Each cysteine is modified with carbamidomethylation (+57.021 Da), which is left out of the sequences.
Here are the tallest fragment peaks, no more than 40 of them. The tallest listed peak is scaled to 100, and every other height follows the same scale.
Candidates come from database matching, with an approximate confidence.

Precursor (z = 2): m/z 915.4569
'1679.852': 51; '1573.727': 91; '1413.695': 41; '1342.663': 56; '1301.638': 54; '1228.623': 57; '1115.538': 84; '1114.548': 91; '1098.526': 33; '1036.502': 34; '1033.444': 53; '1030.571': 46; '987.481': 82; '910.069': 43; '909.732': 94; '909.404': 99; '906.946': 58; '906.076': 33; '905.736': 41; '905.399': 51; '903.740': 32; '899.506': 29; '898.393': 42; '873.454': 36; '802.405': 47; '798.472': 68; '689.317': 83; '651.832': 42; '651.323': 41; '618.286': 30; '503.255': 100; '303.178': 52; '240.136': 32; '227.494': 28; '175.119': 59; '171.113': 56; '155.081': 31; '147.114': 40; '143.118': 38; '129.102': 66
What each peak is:
- 175.119: y1
- 303.178: y2
- 503.255: y4
- 618.286: y5
- 689.317: y6
- 802.405: y7
- 987.481: y9
- 1115.538: y10
- 1228.623: y11
- 1342.663: y12
- 1413.695: y13
- 1573.727: y14
- 1098.526: y10-17
- 240.136: b2-17
- 906.946: p-17(2+)
Likeliest peptide: KQCANLQNAIADAEQR
Posterior probability: 0.90
PTMs: only the fixed ones
Molecular formula: C73H124N26O27S
Calculated monoisotopic mass: 1828.8850 Da
Precursor mass error: +7.8 ppm
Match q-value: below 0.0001
Neutral mass: 1828.899 Da

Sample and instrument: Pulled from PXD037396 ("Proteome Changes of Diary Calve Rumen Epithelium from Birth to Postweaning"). Organism of origin: Bos taurus. The protease used was trypsin. The spectra come from Q Exactive HF, and fragmentation was by HCD.